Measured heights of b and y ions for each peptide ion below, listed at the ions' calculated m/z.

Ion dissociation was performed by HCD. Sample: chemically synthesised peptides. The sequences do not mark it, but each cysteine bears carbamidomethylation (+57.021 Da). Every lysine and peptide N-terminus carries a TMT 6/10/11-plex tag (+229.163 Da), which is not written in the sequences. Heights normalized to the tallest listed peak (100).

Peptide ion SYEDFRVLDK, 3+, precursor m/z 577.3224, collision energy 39
<peaks>
317.2022,20 <b1>
376.2757,53 <y1>
430.2818,4 <y5 2+>
480.2656,12 <b2>
491.3027,29 <y2>
503.8160,88 <y6 2+>
514.2560,6 <b6 2+>
561.3295,3 <y7 2+>
604.3867,32 <y3>
609.3082,25 <b3>
620.3322,2 <b8 2+>
625.8508,1 <y8 2+>
677.8456,9 <b9 2+>
703.4551,24 <y4>
707.3824,2 <y9 2+>
724.3351,100 <b4>
871.4035,7 <b5>
</peaks>

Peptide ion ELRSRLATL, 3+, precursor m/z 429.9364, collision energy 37
<peaks>
132.1019,52 <y1>
233.1496,31 <y2>
314.7026,19 <b3 2+>
359.2128,100 <b1>
408.7561,71 <y7 2+>
436.2692,12 <b5 2+>
465.2982,83 <y8 2+>
472.2969,12 <b2>
492.8112,6 <b6 2+>
528.3298,4 <b7 2+>
660.4039,21 <y6>
</peaks>

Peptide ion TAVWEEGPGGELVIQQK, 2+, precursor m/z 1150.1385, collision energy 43
<peaks>
331.2179,48 <b1>
376.2757,27 <y1>
402.2550,100 <b2>
501.3234,76 <b3>
504.3343,20 <y2>
632.3929,23 <y3>
687.4027,24 <b4>
745.4769,18 <y4>
816.4453,25 <b5>
844.5453,7 <y5>
945.4879,15 <b6>
957.6295,4 <y6>
1002.5094,9 <b7>
1297.7677,2 <y10>
1342.6477,7 <b11>
1354.7892,2 <y11>
1455.7317,3 <b12>
</peaks>

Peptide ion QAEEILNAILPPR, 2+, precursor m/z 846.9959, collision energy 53
<peaks>
175.1190,48 <y1>
272.1717,16 <y2>
358.2288,60 <b1>
369.2245,29 <y3>
429.2659,29 <b2>
482.3085,6 <y4>
558.3085,48 <b3>
595.3926,2 <y5>
666.4297,2 <y6>
687.3511,100 <b4>
780.4727,1 <y7>
800.4351,37 <b5>
913.5192,9 <b6>
1027.5621,7 <b7>
1098.5992,1 <b8>
</peaks>

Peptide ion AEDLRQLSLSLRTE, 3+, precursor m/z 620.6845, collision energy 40
<peaks>
148.0604,6 <y1>
249.1081,9 <y2>
301.2073,11 <b1>
407.7346,9 <b5 2+>
430.2499,14 <b2>
471.7639,4 <b6 2+>
518.2933,5 <y4>
528.3060,4 <b7 2+>
545.2769,100 <b3>
571.8220,12 <b8 2+>
605.3253,9 <y5>
658.3882,97 <y11 2+>
671.8801,12 <b10 2+>
718.4094,9 <y6>
728.4221,5 <b11 2+>
805.4414,23 <y7>
918.5255,10 <y8>
1046.5841,10 <y9>
</peaks>

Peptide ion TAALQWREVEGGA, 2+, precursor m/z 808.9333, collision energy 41
<peaks>
147.0764,17 <y2>
204.0979,7 <y3>
331.2179,56 <b1>
333.1405,5 <y4>
402.2550,59 <b2>
473.2921,100 <b3>
528.8112,18 <b7 2+>
586.3762,78 <b4>
593.3325,12 <b8 2+>
642.8668,4 <b9 2+>
707.3880,12 <b10 2+>
714.4348,95 <b5>
717.3526,13 <y7>
735.8987,4 <b11 2+>
764.4095,2 <b12 2+>
900.5141,10 <b6>
903.4319,13 <y8>
1031.4905,8 <y9>
1144.5746,11 <y10>
1215.6117,13 <y11>
1286.6488,15 <y12>
</peaks>

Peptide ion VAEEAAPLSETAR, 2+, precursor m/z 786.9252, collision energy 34
<peaks>
175.1190,90 <y1>
246.1561,7 <y2>
329.2386,82 <b1>
347.2037,34 <y3>
400.2757,37 <b2>
458.2484,1 <y9 2+>
476.2463,4 <y4>
529.3184,38 <b3>
563.2784,8 <y5>
658.3609,49 <b4>
676.3624,3 <y6>
729.3980,57 <b5>
773.4152,46 <y7>
800.4351,100 <b6>
844.4523,18 <y8>
897.4879,5 <b7>
915.4894,30 <y9>
1010.5720,11 <b8>
1044.5320,20 <y10>
1097.6040,3 <b9>
1173.5746,16 <y11>
1226.6466,6 <b10>
1244.6117,44 <y12>
1327.6943,2 <b11>
1398.7314,12 <b12>
</peaks>

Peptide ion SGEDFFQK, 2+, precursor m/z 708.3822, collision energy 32
<peaks>
317.2022,16 <b1>
374.2237,6 <b2>
376.2757,40 <y1>
503.2663,19 <b3>
504.3343,22 <y2>
618.2932,100 <b4>
651.4027,20 <y3>
765.3616,25 <b5>
798.4711,62 <y4>
912.4301,26 <b6>
913.4981,17 <y5>
1040.4886,24 <b7>
1042.5406,5 <y6>
1099.5621,19 <y7>
</peaks>

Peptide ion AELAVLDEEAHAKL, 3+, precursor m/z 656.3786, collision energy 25
<peaks>
349.2315,81 <y4 2+>
384.7501,52 <y5 2+>
449.2714,17 <y6 2+>
489.3598,68 <y2>
513.7927,71 <y7 2+>
560.3969,94 <y3>
571.3062,8 <y8 2+>
614.3711,21 <b4>
627.8482,14 <y9 2+>
697.4558,62 <y4>
704.3695,100 <b11 2+>
713.4395,44 <b5>
739.8881,78 <b12 2+>
768.4929,22 <y5>
826.5236,21 <b6>
897.5355,13 <y6>
941.5505,38 <b7>
1070.5931,14 <b8>
1199.6357,19 <b9>
1270.6729,30 <b10>
</peaks>

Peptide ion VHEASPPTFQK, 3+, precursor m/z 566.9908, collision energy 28
<peaks>
298.1737,6 <b3 2+>
326.2050,2 <y3 2+>
329.2386,2 <b1>
333.6923,7 <b4 2+>
376.2757,22 <y1>
377.2083,11 <b5 2+>
425.2552,9 <y5 2+>
425.7346,10 <b6 2+>
466.2975,4 <b2>
473.7816,100 <y6 2+>
504.3343,15 <y2>
517.2976,6 <y7 2+>
524.7849,4 <b8 2+>
595.3401,5 <b3>
598.3191,2 <b9 2+>
651.4027,10 <y3>
666.3773,11 <b4>
752.4504,7 <y4>
753.4092,40 <b5>
849.5032,19 <y5>
946.5559,3 <y6>
1048.5625,1 <b8>
</peaks>

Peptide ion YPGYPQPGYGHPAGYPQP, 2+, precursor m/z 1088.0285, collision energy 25
<peaks>
341.1819,42 <y3>
393.2336,37 <b1>
504.2453,3 <y4>
710.3711,22 <b4>
723.8538,8 <b11 2+>
729.3566,35 <y7>
807.8987,17 <b13 2+>
836.4095,13 <b14 2+>
891.9153,15 <y17 2+>
917.9412,100 <b15 2+>
923.4370,3 <y9>
935.4824,19 <b6>
1030.4968,78 <b17 2+>
1240.5746,12 <y12>
1252.6200,4 <b9>
1309.6415,3 <b10>
1446.7003,28 <b11>
1465.6859,11 <y14>
1782.8235,6 <y17>
1834.8750,6 <b15>
</peaks>

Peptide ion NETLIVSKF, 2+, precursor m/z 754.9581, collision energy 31
<peaks>
344.2131,28 <b1>
473.2557,59 <b2>
523.3442,23 <y2>
574.3034,52 <b3>
610.3762,76 <y3>
672.4186,85 <b8 2+>
687.3875,84 <b4>
709.4446,89 <y4>
800.4716,100 <b5>
822.5287,61 <y5>
899.5400,74 <b6>
935.6127,35 <y6>
986.5720,17 <b7>
1036.6604,46 <y7>
1165.7030,22 <y8>
</peaks>